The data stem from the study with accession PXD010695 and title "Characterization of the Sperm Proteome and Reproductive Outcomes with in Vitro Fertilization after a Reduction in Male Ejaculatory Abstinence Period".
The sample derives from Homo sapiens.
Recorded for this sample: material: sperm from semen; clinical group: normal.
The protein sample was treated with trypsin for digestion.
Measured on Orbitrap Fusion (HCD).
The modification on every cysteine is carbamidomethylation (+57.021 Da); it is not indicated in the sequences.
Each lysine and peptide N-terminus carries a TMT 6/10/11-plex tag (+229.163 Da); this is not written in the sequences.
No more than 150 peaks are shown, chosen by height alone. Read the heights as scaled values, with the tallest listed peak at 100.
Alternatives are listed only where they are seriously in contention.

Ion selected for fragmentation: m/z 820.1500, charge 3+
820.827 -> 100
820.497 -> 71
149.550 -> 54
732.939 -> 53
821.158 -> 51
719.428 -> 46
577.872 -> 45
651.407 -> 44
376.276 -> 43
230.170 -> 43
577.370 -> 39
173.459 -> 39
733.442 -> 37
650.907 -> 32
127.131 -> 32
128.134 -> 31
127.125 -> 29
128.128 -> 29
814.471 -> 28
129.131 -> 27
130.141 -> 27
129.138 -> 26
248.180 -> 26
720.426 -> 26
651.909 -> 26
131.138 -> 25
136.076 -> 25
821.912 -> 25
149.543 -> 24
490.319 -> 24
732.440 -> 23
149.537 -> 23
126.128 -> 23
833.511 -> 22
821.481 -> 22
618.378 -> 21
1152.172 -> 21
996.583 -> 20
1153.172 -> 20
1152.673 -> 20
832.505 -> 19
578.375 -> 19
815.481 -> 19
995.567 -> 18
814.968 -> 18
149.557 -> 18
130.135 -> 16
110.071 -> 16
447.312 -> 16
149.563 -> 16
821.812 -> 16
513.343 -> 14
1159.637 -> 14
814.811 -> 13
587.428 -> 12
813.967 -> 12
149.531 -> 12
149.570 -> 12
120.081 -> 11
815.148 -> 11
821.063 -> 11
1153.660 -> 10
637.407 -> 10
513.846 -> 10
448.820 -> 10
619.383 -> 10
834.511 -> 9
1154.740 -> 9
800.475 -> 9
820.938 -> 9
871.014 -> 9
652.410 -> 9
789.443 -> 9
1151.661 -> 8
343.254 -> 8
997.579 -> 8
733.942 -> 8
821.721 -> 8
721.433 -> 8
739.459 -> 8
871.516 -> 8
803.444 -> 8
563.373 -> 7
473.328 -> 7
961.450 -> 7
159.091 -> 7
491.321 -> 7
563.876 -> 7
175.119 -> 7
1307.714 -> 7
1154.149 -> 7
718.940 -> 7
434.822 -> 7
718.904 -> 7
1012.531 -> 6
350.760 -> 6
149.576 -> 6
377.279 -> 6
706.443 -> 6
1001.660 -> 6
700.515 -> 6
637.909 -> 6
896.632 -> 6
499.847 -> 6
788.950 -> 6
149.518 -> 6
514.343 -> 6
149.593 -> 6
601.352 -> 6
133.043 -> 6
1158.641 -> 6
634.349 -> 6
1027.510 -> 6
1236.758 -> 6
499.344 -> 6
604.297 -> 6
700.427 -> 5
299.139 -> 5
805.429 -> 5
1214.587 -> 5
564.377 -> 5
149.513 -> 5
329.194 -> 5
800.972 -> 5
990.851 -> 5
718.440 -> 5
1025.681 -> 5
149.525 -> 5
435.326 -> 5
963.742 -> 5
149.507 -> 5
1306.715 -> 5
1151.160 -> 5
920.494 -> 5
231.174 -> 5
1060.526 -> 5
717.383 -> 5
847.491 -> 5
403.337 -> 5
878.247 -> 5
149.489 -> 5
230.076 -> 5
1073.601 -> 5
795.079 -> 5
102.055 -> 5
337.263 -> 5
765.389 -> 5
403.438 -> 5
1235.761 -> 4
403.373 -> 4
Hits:
- KLPVEQFYYLTQNK (0.99)
Mods: only the fixed ones | Calculated monoisotopic mass: 2457.4240 Da | Error: +1.7 ppm | Matched intensity: 45% | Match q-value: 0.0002 | Species: Homo sapiens | Order not fixed by the main ion series: P3-V4
Assigned peaks:
immonium E	102.055
immonium F	120.081
tag reporter	126.128
tag reporter	127.125
tag reporter	127.131
tag reporter	128.128
tag reporter	128.134
tag reporter	129.131
tag reporter	129.138
tag reporter	130.135
tag reporter	130.141
tag reporter	131.138
immonium Y	136.076
tag ion	230.170
tag ion iso1	231.174
b2++	350.760
y1	376.276
y1 iso1	377.279
b4++	448.820
y2	490.319
y2 iso1	491.321
b5++	513.343
b5++ iso1	513.846
b5++ iso2	514.343
b6++	577.370
b6++ iso1	577.872
b6++ iso2	578.375
b1	587.428
y3-NH3	601.352
y3	618.378
y3 iso1	619.383
b7++	650.907
b7++ iso1	651.407
b7++ iso2	651.909
b7++ iso3	652.410
b2	700.515
y9++	717.383
y4	719.428
y4 iso1	720.426
y4 iso2	721.433
b8++	732.440
b9++	813.967
precursor-NH3+++	814.471
precursor-NH3+++ iso1	814.811
precursor-NH3+++ iso2	815.148
precursor-NH3+++ iso3	815.481
y5	832.505
b4	896.632
y6	995.567
b5	1025.681
y7	1158.641